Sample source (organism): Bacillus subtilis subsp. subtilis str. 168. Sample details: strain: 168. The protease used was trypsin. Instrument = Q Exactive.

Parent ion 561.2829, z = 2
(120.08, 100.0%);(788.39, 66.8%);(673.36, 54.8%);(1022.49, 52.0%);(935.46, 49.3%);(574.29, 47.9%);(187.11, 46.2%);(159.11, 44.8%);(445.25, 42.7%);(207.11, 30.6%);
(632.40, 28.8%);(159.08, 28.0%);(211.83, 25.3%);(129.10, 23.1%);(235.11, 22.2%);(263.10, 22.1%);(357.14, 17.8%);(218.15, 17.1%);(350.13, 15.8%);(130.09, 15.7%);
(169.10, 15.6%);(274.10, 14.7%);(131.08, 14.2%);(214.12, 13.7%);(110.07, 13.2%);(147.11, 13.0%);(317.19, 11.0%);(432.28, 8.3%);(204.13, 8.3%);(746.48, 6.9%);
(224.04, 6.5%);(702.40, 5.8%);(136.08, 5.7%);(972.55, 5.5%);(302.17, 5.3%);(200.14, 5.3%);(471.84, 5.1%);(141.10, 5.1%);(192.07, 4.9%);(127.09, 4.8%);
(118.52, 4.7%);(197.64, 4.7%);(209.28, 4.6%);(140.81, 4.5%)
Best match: VSFDVEQGAR[Methyl]
Posterior probability: 80%
Also possible: VSFDVE[Methyl]QGAR, probability 5%; none of these, probability 15%
The peaks do not settle the modification site.
Taxon: Bacillus subtilis | Observed mass: 1120.551 Da
Peaks accounted for for the leading candidate: 120.08 imm F, 159.11 a2, 169.10 b2-18, 187.11 b2, 207.11 internal SF-28, 235.11 internal SF, 263.10 internal FD, 317.19 y3, 350.13 internal SFD, 445.25 y4, 574.29 y5, 673.36 y6, 788.39 y7, 935.46 y8, 1022.49 y9